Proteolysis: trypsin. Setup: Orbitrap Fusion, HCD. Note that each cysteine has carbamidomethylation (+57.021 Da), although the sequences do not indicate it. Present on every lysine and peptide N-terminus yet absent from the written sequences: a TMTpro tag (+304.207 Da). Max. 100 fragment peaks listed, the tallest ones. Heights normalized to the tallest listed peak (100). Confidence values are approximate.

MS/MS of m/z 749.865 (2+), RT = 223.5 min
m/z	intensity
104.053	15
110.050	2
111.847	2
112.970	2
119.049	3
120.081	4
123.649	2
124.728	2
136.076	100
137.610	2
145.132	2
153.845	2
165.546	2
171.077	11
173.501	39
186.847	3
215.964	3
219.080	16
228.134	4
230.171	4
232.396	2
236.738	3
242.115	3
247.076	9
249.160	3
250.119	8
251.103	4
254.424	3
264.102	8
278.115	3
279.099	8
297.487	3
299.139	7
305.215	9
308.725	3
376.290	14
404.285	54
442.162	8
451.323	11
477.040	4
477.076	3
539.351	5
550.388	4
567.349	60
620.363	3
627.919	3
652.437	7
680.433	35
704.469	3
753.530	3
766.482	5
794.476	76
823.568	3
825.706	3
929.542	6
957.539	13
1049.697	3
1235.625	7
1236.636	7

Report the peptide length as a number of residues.
9 residues.

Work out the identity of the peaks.
immonium Y = 136.08, b4 = 794.48, b2 = 567.35, b1 = 404.29, b3 = 680.43, immonium M = 104.05, a1 = 376.29, b5 = 957.54, whole tag = 305.22, y2-NH3 = 247.08, y2 = 264.10, int. NY-CO = 250.12, int. YD = 279.10, int. YYD = 442.16, b7 iso1 = 1236.64, a3 = 652.44, b7 = 1235.63, a5 = 929.54, a4 = 766.48, a2 = 539.35, int. IN = 228.13, int. YD-CO = 251.10, int. NY = 278.12

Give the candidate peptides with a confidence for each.
VYINYYDMN
Confidence: almost certain